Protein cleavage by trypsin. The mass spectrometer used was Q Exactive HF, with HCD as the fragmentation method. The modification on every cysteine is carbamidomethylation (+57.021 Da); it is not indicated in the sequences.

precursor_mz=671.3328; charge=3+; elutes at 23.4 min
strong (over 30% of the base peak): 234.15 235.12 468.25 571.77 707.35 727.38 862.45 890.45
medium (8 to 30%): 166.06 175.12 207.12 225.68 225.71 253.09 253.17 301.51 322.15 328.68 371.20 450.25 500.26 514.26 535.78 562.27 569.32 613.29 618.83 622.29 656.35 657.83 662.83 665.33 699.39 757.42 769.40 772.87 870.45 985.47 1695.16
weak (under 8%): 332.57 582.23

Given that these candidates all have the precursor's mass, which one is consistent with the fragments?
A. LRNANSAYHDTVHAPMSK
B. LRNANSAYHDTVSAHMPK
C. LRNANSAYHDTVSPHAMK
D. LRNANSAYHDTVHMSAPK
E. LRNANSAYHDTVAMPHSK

Answer: E

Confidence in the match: confident
Ion assignments: y2 at 234.15, y3 at 371.20, y4 at 468.25, y7 at 769.40, y8 at 870.45, y9 at 985.47, b5 at 569.32, b6 at 656.35, b6 2+ at 328.68, b7 at 727.38, b8 at 890.45, b9 2+ at 514.26, b10 2+ at 571.77, b11 2+ at 622.29, b13 2+ at 707.35, b14 2+ at 772.87, y4-H2O at 450.25, b2-NH3 at 253.17, b11-H2O 2+ at 613.29, b12-H2O 2+ at 662.83, a7 at 699.39, a8 at 862.45, precursor-H2O 3+ at 665.33, int(PH-CO) at 207.12, int(PH) at 235.12, int(HD) at 253.09, int(PHS) at 322.15